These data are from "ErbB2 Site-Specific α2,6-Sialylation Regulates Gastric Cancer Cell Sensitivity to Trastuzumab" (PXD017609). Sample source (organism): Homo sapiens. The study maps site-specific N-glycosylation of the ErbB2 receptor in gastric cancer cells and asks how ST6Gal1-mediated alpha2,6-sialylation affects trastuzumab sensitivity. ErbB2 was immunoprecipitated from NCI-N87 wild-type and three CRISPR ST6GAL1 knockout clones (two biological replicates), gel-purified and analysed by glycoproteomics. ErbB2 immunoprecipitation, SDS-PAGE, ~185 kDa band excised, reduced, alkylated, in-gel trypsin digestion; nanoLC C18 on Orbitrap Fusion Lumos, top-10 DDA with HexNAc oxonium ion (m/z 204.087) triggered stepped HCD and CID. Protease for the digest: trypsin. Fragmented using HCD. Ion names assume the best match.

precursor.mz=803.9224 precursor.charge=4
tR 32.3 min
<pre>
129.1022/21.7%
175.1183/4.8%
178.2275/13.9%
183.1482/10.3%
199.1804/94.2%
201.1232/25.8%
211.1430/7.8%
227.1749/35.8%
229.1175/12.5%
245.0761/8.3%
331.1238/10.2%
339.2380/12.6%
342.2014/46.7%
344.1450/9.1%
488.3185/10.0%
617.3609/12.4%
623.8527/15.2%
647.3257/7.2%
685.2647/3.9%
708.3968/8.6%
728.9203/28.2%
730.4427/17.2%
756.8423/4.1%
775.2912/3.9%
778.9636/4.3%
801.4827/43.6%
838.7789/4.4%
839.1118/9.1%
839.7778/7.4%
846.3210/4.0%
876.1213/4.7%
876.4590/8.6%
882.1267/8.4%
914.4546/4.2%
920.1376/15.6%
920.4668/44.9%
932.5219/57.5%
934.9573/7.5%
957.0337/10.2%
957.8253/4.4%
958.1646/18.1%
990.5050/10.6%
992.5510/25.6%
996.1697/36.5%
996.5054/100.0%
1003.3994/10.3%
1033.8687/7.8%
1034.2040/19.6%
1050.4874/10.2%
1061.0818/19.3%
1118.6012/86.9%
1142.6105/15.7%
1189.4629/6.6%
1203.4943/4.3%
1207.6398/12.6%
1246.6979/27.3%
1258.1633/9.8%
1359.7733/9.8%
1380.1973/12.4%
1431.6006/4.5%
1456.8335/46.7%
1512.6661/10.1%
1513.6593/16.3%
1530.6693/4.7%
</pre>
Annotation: 175.12 = y1 +R; 488.32 = y4 +SIL; 617.36 = y5 +E; 730.44 = y6 +L; 801.48 = y7 +A; 932.52 = y8 +M; 1118.60 = y9 +W; 1246.70 = y10 +K; 623.85 = y10 2+; 1359.77 = y11 +I; 1456.83 = y12 +P; 728.92 = y12 2+; 957.03 = y17 2+; 992.55 = y18 2+ +A; 1061.08 = y19 2+ +H; 1142.61 = y20 2+ +Y; 838.78 = y22 3+ +TE; 920.14 = y24 3+ +DE; 957.83 = y25 3+ +I; 996.17 = y26 3+ +D; 1033.87 = y27 3+ +L; 227.17 = b2 +LL; 342.20 = b3 +D; 199.18 = a2; 183.15 = internal-PI-CO; 201.12 = internal-SI; 211.14 = internal-PI; 229.12 = internal-LD; 245.08 = internal-DE; 339.24 = internal-PIK; 344.15 = internal-DID; 839.11 = y22 3+ M+1; 920.47 = y24 3+ M+1; 996.51 = y26 3+ M+1; 1034.20 = y27 3+ M+1
Assignment: LLDIDETEYHADGGKVPIKWMALESILR (near certain)
PTMs: none
Formula: C145H230N36O44S
Precursor mass error: +0.5 ppm
Protein match: Receptor tyrosine-protein kinase erbB-2 (ERBB2, P04626)
Location: 869-896
Measured neutral mass: 3211.660 Da
Order not shown by the fragments: D5-E6, T7-E8, D12-V16, S25-L27